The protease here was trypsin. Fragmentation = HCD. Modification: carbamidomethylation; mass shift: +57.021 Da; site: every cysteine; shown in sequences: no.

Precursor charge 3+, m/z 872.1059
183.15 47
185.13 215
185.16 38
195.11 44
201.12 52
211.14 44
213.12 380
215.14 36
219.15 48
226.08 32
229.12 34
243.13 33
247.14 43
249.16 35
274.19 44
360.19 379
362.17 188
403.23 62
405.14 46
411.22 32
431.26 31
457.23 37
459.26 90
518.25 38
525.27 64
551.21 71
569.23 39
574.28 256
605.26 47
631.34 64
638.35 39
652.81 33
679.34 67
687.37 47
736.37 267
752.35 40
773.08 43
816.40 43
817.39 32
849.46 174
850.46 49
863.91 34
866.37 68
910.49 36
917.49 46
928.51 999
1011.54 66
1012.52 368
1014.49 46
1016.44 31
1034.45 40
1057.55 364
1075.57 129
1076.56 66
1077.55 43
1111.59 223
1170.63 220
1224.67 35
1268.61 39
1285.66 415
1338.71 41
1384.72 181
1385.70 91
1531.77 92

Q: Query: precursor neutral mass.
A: Using (m/z − 1.00728) × 3, the mass is 2613.296 Da.

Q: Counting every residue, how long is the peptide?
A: The peptide has 22 residues.

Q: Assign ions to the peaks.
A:
679.34 y5
736.37 y6
849.46 y7
1012.52 y8
1111.59 y9
1224.67 y10
1338.71 y11
201.12 b2
605.26 b5
866.37 b7
1034.45 b9
1016.44 b9-18

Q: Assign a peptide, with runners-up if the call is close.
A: SIM[Oxidation]EQFNPALENLVYLGNNYLR
Posterior probability: 99%
Other candidates: -

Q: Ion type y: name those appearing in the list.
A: y5, y6, y7, y8, y9, y10 and y11.

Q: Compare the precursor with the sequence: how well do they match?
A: Taking 872.1039 as the calculated m/z, the error equals +2.3 ppm.

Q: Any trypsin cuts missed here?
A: Missed cleavages: none.

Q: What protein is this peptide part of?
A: BAR/IMD domain-containing adapter protein 2-like 2 (Baiap2l2, Q80Y61), residues 18 to 39.